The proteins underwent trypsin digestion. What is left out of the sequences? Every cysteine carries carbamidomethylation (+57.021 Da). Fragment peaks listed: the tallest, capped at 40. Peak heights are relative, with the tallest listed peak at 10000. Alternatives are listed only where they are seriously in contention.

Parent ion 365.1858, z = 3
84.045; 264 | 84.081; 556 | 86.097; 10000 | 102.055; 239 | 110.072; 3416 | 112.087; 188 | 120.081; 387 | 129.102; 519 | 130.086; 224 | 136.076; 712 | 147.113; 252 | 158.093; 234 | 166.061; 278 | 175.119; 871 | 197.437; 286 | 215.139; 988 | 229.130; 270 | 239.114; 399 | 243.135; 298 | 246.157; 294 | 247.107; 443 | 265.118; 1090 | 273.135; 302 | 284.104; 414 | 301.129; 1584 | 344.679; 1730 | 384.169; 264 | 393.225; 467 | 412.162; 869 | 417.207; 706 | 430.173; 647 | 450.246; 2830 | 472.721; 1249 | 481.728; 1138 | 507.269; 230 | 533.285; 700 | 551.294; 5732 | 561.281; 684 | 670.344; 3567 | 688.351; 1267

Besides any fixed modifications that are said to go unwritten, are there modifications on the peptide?
No modifications to list.

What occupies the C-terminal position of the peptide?
Arginine, R.

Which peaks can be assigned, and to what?
84.045 (imm. E-H2O) | 86.097 (imm. L/I) | 102.055 (imm. E) | 110.072 (imm. H) | 112.087 (imm. R-NH3) | 120.081 (imm. F) | 136.076 (imm. Y) | 158.093 (y1-NH3) | 175.119 (y1) | 215.139 (a2) | 229.130 (y2-NH3) | 239.114 (int HT) | 243.135 (b2) | 246.157 (y2) | 273.135 (int YH-CO) | 301.129 (int YH) | 344.679 (y6++) | 393.225 (y3) | 412.162 (int EYH-H2O) | 417.207 (y7-H2O++) | 430.173 (int EYH) | 450.246 (y4) | 481.728 (y8-H2O++) | 533.285 (y5-H2O) | 551.294 (y5) | 670.344 (y6-H2O) | 688.351 (y6)

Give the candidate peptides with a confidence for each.
IEYHTGFAR
Est. probability: 99%
Could also be: none found